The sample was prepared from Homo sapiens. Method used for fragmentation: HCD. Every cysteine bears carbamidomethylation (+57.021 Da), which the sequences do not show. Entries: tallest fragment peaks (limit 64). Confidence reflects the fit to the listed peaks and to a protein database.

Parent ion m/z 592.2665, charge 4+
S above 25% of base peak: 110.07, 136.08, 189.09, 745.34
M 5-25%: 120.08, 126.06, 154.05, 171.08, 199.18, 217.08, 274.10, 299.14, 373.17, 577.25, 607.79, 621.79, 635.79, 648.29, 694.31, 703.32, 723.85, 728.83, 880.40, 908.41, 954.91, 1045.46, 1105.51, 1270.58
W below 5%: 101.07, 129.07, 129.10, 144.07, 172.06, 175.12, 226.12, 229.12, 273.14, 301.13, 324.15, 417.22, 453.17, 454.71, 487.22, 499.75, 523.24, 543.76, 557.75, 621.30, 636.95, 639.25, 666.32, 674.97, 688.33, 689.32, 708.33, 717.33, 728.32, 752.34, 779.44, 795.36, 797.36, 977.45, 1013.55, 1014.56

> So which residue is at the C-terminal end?
Residue: arginine (R).

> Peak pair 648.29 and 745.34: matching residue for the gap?
Delta = 97.05; match: proline (P) (residue mass 97.05).

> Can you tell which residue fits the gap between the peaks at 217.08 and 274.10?
The step is 57.02; glycine (G) has residue mass 57.02 and matches it.

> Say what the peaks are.
175.12 (y1); 417.22 (y4); 577.25 (y5); 648.29 (y6); 745.34 (y7); 373.17 (y7²⁺); 908.41 (y8); 454.71 (y8²⁺); 1045.46 (y9); 523.24 (y9²⁺); 1270.58 (y11); 635.79 (y11²⁺); 728.83 (y12²⁺); 797.36 (y13²⁺); 954.91 (y16²⁺); 636.95 (y16³⁺); 717.33 (y19³⁺); 217.08 (b2); 274.10 (b3); 728.32 (y7-NH3); 189.09 (a2); 129.07 (int. GA); 226.12 (int. PQ); 229.12 (int. LD); 273.14 (int. HY-CO); 301.13 (int. HY); 324.15 (int. HW); 453.17 (int. DEAH); 101.07 (imm. Q); 110.07 (imm. H); 136.08 (imm. Y)

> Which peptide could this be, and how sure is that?
SEGALDEAHWPQHYPACGGQR
Posterior probability: 99%

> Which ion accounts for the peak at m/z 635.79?
m/z 635.79, ion y11²⁺, the last 11 residues (PQHYPACGGQR), charge 2+.